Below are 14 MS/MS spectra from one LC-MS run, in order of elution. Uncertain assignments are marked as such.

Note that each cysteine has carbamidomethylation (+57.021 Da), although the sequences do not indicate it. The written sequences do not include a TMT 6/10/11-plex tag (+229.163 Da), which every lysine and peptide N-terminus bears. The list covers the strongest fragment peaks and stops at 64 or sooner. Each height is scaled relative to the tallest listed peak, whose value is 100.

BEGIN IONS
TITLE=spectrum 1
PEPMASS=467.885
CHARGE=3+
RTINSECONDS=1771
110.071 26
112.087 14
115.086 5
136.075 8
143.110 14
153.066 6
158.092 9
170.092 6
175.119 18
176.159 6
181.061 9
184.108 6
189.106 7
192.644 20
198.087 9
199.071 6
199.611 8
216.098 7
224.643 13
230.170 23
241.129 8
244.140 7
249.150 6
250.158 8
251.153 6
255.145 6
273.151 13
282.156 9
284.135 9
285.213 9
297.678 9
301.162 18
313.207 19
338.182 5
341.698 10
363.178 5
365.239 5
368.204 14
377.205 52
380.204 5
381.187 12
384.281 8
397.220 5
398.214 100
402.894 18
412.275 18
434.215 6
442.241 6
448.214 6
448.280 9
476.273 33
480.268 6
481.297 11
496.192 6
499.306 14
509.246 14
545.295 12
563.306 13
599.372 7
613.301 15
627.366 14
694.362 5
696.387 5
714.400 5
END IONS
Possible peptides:
#1 M(+15.99)VSQSQPGS(+79.97)R [0.99]
Theoretical neutral mass: 1400.6322 Da
Source protein: CLIP-associating protein 2 (CLASP2, O75122)
Location: 451-460
Peaks accounted for: 112.087 imm. R-NH3 | 158.092 y1-NH3 | 175.119 y1 | 199.611 y4-H3PO4++ | 230.170 cleaved tag | 244.140 y2-H3PO4 | 301.162 y3-H3PO4 | 377.205 b1 | 398.214 y4-H3PO4 | 412.275 b2-CH4SO | 448.280 a2 | 476.273 b2 | 496.192 y4 | 499.306 b3-CH4SO | 545.295 b3-H2O | 563.306 b3 | 613.301 y6-H3PO4 | 627.366 b4-CH4SO | 714.400 b5-CH4SO

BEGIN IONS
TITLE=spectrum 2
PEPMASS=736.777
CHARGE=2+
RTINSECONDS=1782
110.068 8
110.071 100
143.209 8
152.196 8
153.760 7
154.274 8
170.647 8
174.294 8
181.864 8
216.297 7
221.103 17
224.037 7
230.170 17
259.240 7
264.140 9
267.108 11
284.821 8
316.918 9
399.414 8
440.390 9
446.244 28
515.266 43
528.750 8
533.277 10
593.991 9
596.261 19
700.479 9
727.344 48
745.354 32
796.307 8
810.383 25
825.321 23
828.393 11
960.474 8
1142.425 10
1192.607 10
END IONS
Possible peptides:
#1 TDS(+79.97)PDM(+15.99)HEDT [0.90]
Theoretical neutral mass: 1471.5377 Da
Source protein: DET1- and DDB1-associated protein 1 (DDA1, Q9BW61)
Location: 93-102
Peaks accounted for: 110.071 imm. H | 230.170 cleaved tag | 267.108 int. HE | 446.244 b2 | 515.266 b3-H3PO4 | 727.344 b5-H3PO4 | 796.307 y7-CH4SO | 825.321 b5

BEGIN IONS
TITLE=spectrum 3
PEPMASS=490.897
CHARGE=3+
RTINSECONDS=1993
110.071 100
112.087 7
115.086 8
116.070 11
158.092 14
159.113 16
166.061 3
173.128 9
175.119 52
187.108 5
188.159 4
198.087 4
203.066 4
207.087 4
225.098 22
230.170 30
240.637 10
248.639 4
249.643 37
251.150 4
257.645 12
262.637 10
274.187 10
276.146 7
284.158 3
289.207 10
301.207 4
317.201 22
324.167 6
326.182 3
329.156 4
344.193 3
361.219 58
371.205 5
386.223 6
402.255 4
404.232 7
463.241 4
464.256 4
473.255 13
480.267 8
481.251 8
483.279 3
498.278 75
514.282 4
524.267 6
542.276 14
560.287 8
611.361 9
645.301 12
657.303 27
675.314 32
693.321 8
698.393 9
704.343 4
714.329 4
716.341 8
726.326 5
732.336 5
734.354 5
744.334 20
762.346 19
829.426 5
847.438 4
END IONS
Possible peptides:
#1 SSS(+79.97)SDSIHSVR [0.50]
#2 SSSS(+79.97)DSIHSVR [0.40]
#3 SSSSDS(+79.97)IHSVR [0.05]
Source protein: Protein phosphatase Slingshot homolog 1 (SSH1, Q8WYL5)
Location: 935-945
Peaks accounted for (first sequence): 110.071 imm. H | 112.087 imm. R-NH3 | 158.092 y1-NH3 | 159.113 int. SV-CO | 175.119 y1 | 187.108 int. SV | 203.066 int. SD | 207.087 int. HS-H2O | 225.098 int. HS | 230.170 cleaved tag | 240.637 y4-H2O++ | 249.643 y4++ | 251.150 int. IH | 274.187 y2 | 289.207 a1 | 317.201 b1 | 324.167 int. HSV | 344.193 y3-NH3 | 361.219 y3 | 386.223 b2-H2O | 404.232 b2 | 473.255 b3-H3PO4 | 480.267 y4-H2O | 481.251 y4-NH3 | 498.278 y4 | 560.287 b4-H3PO4 | 611.361 y5 | 675.314 b5-H3PO4 | 698.393 y6 | 762.346 b6-H3PO4

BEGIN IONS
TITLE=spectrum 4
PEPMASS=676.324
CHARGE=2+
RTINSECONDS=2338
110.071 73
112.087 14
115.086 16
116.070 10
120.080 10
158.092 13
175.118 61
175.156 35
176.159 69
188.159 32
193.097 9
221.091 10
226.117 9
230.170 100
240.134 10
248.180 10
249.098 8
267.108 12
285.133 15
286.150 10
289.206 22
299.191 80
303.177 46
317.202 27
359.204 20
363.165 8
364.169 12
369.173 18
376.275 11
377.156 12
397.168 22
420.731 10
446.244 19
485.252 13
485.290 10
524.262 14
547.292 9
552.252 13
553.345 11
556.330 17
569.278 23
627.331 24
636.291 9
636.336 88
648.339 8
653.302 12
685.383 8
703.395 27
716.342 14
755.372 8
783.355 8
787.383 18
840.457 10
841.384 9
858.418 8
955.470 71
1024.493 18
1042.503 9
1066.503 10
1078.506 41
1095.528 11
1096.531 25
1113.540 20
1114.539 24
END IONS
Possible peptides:
#1 S(+79.97)PAAFHEQR [0.99]
Theoretical neutral mass: 1350.6285 Da
Source protein: Myocardin-related transcription factor A (MRTFA, Q969V6)
Location: 6-14
Peaks accounted for: 110.071 imm. H | 112.087 imm. R-NH3 | 120.080 imm. F | 158.092 y1-NH3 | 175.118 y1 | 230.170 cleaved tag | 240.134 int. PAA | 286.150 y2-NH3 | 303.177 y2 | 369.173 a1 | 397.168 b1 | 524.262 int. PAAFH | 552.252 y4-NH3 | 569.278 y4 | 627.331 precursor-H3PO4++ | 636.291 b4 | 653.302 int. PAAFHE | 685.383 b5-H3PO4 | 716.342 y5 | 783.355 b5 | 787.383 y6 | 841.384 y7-NH3 | 858.418 y7 | 955.470 y8

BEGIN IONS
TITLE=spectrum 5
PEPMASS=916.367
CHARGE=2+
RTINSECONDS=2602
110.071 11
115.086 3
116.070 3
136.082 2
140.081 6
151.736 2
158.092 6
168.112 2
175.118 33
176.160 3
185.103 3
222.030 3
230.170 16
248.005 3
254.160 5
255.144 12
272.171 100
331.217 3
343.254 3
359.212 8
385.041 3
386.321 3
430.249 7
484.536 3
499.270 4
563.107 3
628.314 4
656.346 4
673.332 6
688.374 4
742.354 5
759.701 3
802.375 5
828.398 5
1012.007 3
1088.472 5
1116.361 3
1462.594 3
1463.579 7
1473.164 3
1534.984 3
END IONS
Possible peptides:
#1 EAS(+79.97)ENETDMEDPR [0.95]
Theoretical neutral mass: 1830.7182 Da
Source protein: Nesprin-2 (SYNE2, Q8WXH0)
Location: 6359-6371
Peaks accounted for: 158.092 y1-NH3 | 175.118 y1 | 230.170 cleaved tag | 254.160 y2-H2O | 255.144 y2-NH3 | 272.171 y2 | 331.217 a1 | 359.212 b1 | 430.249 b2 | 499.270 b3-H3PO4 | 628.314 b4-H3PO4 | 742.354 b5-H3PO4 | 1462.594 b11-H3PO4

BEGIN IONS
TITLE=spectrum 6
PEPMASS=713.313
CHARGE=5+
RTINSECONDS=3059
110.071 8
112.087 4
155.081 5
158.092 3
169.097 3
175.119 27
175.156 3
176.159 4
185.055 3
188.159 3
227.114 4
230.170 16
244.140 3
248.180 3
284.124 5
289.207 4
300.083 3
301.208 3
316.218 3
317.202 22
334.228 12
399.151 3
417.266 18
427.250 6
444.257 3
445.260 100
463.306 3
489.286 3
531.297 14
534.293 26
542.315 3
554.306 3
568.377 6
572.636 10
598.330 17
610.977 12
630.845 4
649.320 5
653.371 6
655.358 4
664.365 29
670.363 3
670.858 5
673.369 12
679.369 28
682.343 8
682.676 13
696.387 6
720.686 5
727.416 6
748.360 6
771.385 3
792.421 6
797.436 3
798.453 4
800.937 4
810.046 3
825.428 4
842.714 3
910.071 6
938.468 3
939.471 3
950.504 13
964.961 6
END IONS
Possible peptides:
#1 SQPPGEDS(+79.97)DT(+79.97)DVDDDSRPPGRPAEVHLER [0.90]
Theoretical neutral mass: 3561.5249 Da
Source protein: Mediator of DNA damage checkpoint protein 1 (MDC1, Q14676)
Location: 292-320
Peaks accounted for: 110.071 imm. H | 112.087 imm. R-NH3 | 155.081 int. PG | 158.092 y1-NH3 | 169.097 int. PA | 175.119 y1 | 230.170 cleaved tag | 244.140 int. SR | 284.124 int. PGE | 289.207 a1 | 317.202 b1 | 399.151 int. PGED | 417.266 a2 | 427.250 b2-H2O | 445.260 b2 | 534.293 y14+++ | 542.315 b3 | 554.306 y4 | 572.636 y15+++ | 610.977 y16+++ | 630.845 y11++ | 649.320 y17+++ | 653.371 y5 | 670.363 y12-H2O++ | 670.858 y12-NH3++ | 679.369 y12++ | 682.343 y18+++ | 682.676 y18+++ isotope | 696.387 b5 | 720.686 y19+++ | 792.421 y14-NH3++ | 797.436 a6 | 800.937 y14++ | 825.428 b6 | 950.504 y8 | 964.961 y17-NH3++

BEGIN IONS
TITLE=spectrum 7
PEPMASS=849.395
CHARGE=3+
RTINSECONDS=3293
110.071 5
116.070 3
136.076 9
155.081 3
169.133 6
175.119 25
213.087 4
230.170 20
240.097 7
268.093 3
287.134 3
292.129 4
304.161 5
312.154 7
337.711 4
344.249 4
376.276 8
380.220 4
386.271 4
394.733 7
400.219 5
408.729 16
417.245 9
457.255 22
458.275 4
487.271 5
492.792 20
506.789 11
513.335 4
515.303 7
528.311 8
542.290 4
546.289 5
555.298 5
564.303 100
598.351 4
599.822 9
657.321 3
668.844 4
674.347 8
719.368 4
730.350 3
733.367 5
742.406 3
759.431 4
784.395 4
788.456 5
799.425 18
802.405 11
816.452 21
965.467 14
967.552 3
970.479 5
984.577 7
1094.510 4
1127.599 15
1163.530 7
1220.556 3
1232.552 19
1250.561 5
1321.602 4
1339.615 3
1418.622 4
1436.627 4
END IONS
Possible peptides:
#1 RQTSGGPVDASS(+79.97)EYQQELER [0.85]
#2 RQTSGGPVDAS(+79.97)SEYQQELER [0.15]
Theoretical neutral mass: 2545.1649 Da
Source protein: ATP synthase peripheral stalk subunit F6, mitochondrial (ATP5PF, P18859)
Location: 54-73
Peaks accounted for (first sequence): 136.076 imm. Y | 155.081 int. GP | 175.119 y1 | 230.170 cleaved tag | 287.134 y2-NH3 | 292.129 int. YQ | 304.161 y2 | 312.154 int. PVD | 380.220 b5++ | 386.271 b1 | 400.219 y3-NH3 | 408.729 b6++ | 417.245 y3 | 457.255 b7++ | 506.789 b8++ | 546.289 y4 | 555.298 b9-H2O++ | 564.303 b9++ | 598.351 b3-NH3 | 599.822 b10++ | 657.321 y5-NH3 | 674.347 y5 | 742.406 b5-NH3 | 759.431 b5 | 784.395 y6-H2O | 788.456 a6 | 799.425 b6-NH3 | 802.405 y6 | 816.452 b6 | 965.467 y7 | 1094.510 y8 | 1127.599 b9 | 1163.530 y9-H3PO4 | 1250.561 y10-H3PO4 | 1321.602 y11-H3PO4 | 1436.627 y12-H3PO4

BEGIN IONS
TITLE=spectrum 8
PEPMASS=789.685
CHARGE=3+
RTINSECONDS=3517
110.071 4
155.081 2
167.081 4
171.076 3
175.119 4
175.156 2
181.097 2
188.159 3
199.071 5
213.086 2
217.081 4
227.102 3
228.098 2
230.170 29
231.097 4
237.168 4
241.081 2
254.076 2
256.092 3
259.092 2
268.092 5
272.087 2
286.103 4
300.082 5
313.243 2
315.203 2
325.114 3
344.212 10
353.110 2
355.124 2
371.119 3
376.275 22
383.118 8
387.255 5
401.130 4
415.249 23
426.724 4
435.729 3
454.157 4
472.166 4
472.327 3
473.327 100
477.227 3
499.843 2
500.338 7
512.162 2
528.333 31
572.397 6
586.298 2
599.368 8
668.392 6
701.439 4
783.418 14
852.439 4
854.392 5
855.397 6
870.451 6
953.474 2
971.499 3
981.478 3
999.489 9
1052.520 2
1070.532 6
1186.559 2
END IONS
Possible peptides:
#1 NAIAS(+79.97)DSEADS(+79.97)DTEVPK [0.65]
#2 NAIAS(+79.97)DSEADSDT(+79.97)EVPK [0.25]
#3 NAIASDS(+79.97)EADS(+79.97)DTEVPK [0.05]
Source protein: RNA polymerase-associated protein LEO1 (LEO1, Q8WVC0)
Location: 290-306
Peaks accounted for (first sequence): 199.071 int. SE-H2O | 213.086 int. TE-H2O | 217.081 int. SE | 230.170 cleaved tag | 231.097 int. TE | 237.168 y2++ | 344.212 b1 | 376.275 y1 | 387.255 a2 | 415.249 b2 | 473.327 y2 | 500.338 a3 | 528.333 b3 | 572.397 y3 | 599.368 b4 | 668.392 b5-H3PO4 | 701.439 y4 | 783.418 b6-H3PO4 | 870.451 b7-H3PO4 | 999.489 b8-H3PO4 | 1070.532 b9-H3PO4

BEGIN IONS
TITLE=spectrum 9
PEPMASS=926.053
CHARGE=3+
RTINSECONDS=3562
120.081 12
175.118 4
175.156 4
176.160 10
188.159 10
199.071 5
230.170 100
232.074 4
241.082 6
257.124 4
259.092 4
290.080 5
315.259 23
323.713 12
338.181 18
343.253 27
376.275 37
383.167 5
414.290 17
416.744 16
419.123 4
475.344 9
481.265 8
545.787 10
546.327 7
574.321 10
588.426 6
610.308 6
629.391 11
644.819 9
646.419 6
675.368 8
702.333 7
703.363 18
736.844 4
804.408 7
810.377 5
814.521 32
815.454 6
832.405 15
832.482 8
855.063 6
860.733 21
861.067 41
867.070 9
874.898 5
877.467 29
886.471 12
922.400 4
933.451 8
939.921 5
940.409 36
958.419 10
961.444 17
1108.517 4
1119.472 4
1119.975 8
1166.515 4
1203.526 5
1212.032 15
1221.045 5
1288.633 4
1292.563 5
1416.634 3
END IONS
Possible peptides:
#1 IACEEEFS(+79.97)DS(+79.97)EEEGEGGRK [0.99]
Theoretical neutral mass: 2775.1389 Da
Source protein: Histone deacetylase 1 (HDAC1, Q13547)
Location: 414-432
Peaks accounted for: 120.081 imm. F | 230.170 cleaved tag | 315.259 a1 | 323.713 y4++ | 343.253 b1 | 376.275 y1 | 414.290 b2 | 416.744 y6++ | 419.123 int. CEE | 481.265 y7++ | 545.787 y8++ | 546.327 a3 | 574.321 b3 | 610.308 y9++ | 629.391 y4-NH3 | 644.819 y10-H3PO4++ | 646.419 y4 | 675.368 a4 | 702.333 y11-H3PO4++ | 703.363 b4 | 804.408 a5 | 815.454 y6-NH3 | 832.405 b5 | 832.482 y6 | 933.451 a6 | 961.444 b6 | 1108.517 b7 | 1288.633 y10-H3PO4 | 1292.563 b9-H3PO4

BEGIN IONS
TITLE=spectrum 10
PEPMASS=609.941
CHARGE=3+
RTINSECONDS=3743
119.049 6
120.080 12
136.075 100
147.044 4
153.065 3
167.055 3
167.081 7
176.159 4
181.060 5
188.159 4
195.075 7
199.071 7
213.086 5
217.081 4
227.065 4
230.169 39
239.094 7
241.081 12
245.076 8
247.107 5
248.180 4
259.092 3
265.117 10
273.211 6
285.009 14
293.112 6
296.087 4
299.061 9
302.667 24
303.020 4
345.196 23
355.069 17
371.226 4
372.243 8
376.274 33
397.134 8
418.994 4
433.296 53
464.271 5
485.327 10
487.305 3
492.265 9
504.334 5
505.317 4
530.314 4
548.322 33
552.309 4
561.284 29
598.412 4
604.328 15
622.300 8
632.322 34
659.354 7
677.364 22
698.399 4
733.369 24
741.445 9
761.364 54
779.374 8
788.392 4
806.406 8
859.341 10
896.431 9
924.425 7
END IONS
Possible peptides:
#1 DFS(+79.97)AEYEEDGK [0.99]
Theoretical neutral mass: 1826.8017 Da
Source protein: Apolipoprotein B-100 (APOB, P04114)
Location: 3953-3963
Peaks accounted for: 120.080 imm. F | 136.075 imm. Y | 217.081 int. ED-CO | 227.065 int. ED-H2O | 230.169 cleaved tag | 241.081 int. EE-H2O | 245.076 int. ED | 259.092 int. EE | 265.117 int. EY-CO | 293.112 int. EY | 345.196 b1 | 376.274 y1 | 433.296 y2 | 464.271 a2 | 492.265 b2 | 530.314 y3-H2O | 548.322 y3 | 561.284 b3-H3PO4 | 632.322 b4-H3PO4 | 659.354 y4-H2O | 677.364 y4 | 761.364 b5-H3PO4 | 788.392 y5-H2O | 806.406 y5 | 859.341 b5 | 924.425 b6-H3PO4

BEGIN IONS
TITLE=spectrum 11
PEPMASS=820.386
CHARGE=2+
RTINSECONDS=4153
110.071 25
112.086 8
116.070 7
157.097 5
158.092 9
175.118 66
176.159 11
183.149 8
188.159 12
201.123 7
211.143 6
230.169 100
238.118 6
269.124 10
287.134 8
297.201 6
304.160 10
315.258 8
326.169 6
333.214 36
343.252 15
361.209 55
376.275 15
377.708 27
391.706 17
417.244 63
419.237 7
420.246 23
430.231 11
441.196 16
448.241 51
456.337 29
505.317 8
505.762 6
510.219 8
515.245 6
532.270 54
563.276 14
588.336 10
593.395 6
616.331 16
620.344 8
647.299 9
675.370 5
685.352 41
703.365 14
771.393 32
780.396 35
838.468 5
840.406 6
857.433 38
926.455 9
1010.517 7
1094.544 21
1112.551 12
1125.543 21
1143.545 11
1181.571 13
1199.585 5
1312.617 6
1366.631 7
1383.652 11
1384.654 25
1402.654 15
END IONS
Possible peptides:
#1 MSPAS(+79.97)PIDDIER [0.99]
Theoretical neutral mass: 1638.7527 Da
Source protein: ELL-associated factor 2 (EAF2, Q96CJ1)
Location: 150-161
Peaks accounted for: 112.086 imm. R-NH3 | 158.092 y1-NH3 | 175.118 y1 | 183.149 int. PI-CO | 211.143 int. PI | 230.169 cleaved tag | 287.134 y2-NH3 | 304.160 y2 | 326.169 int. PID | 333.214 a1 | 361.209 b1 | 417.244 y3 | 420.246 a2 | 430.231 b2-H2O | 441.196 int. PIDD | 448.241 b2 | 515.245 y4-NH3 | 532.270 y4 | 588.336 a4 | 616.331 b4 | 647.299 y5 | 685.352 b5-H3PO4 | 771.393 precursor-H3PO4++ | 840.406 y7-NH3 | 857.433 y7 | 926.455 y8-H3PO4 | 1010.517 b8-H3PO4 | 1094.544 y10-H3PO4 | 1125.543 b9-H3PO4 | 1181.571 y11-H3PO4

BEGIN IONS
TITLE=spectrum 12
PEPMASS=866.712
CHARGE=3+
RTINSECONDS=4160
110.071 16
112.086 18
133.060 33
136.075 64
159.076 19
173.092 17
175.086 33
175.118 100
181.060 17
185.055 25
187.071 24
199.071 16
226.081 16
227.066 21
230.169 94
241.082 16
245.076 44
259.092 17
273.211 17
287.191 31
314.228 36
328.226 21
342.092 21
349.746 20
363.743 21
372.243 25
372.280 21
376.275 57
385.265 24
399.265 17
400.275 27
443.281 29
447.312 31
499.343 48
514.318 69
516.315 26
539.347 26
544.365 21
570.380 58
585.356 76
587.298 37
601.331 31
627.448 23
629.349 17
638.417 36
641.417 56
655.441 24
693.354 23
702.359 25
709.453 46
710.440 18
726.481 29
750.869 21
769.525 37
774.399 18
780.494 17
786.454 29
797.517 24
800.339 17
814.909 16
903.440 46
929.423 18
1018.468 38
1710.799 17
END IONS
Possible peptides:
#1 RGLVAAYS(+79.97)GDS(+79.97)DNEEELVER [0.85]
Theoretical neutral mass: 2597.1251 Da
Source protein: RNA-binding protein 5 (RBM5, P52756)
Location: 614-633
Peaks accounted for: 112.086 imm. R-NH3 | 136.075 imm. Y | 175.118 y1 | 230.169 cleaved tag | 328.226 b4++ | 363.743 b5++ | 399.265 b6++ | 516.315 y4 | 539.347 b3-NH3 | 601.331 b10-H3PO4++ | 627.448 a4 | 638.417 b4-NH3 | 655.441 b4 | 709.453 b5-NH3 | 726.481 b5 | 769.525 a6 | 774.399 y6 | 780.494 b6-NH3 | 797.517 b6 | 903.440 y7

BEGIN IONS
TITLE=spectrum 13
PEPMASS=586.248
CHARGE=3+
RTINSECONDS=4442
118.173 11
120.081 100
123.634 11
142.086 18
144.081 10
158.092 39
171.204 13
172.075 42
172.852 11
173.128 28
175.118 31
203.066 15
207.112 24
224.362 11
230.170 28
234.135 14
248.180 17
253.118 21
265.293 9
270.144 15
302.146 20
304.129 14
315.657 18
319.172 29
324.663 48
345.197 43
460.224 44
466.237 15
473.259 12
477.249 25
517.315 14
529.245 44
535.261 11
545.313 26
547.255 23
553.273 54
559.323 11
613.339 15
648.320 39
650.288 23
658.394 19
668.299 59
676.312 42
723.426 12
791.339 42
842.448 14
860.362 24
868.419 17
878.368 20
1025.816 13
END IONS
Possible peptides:
#1 DDS(+79.97)FDSLDSFGSR [0.95]
Theoretical neutral mass: 1755.7192 Da
Source protein: LIM and calponin homology domains-containing protein 1 (LIMCH1, Q9UPQ0)
Location: 199-211
Peaks accounted for: 120.081 imm. F | 158.092 y1-NH3 | 175.118 y1 | 203.066 int. DS | 230.170 cleaved tag | 302.146 y3-NH3 | 319.172 y3 | 345.197 b1 | 460.224 b2 | 466.237 y4 | 529.245 b3-H3PO4 | 535.261 y5-H2O | 553.273 y5 | 650.288 y6-H2O | 668.299 y6 | 676.312 b4-H3PO4 | 791.339 b5-H3PO4 | 868.419 y8 | 878.368 b6-H3PO4

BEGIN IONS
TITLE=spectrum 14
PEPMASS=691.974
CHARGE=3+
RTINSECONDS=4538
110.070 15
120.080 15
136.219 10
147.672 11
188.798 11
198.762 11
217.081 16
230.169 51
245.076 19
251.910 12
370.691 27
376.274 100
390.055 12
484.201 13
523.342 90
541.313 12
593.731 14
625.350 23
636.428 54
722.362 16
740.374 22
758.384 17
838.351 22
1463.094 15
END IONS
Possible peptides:
#1 SS(+79.97)LS(+79.97)GDEEDELFK [0.35]
#2 S(+79.97)SLS(+79.97)GDEEDELFK [0.30]
#3 S(+79.97)S(+79.97)LSGDEEDELFK [0.20]
Source protein: FK506-binding protein 15 (FKBP15, Q5T1M5)
Location: 1161-1173
Peaks accounted for (first sequence): 120.080 imm. F | 217.081 int. DE-CO | 230.169 cleaved tag | 245.076 int. DE | 376.274 y1 | 484.201 b2 | 523.342 y2 | 636.428 y3 | 838.351 b6-H3PO4

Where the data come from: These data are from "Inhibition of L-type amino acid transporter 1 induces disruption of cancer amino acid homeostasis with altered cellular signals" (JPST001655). Derived from Homo sapiens. Sample conditions: material: biliary tract cancer cells; strain: KKU-100; time: 30 min; extract: Fe(III)-IMAC phosphopeptide enrichment. Enzymatic digestion was performed using trypsin. Instrument for these spectra: Q Exactive.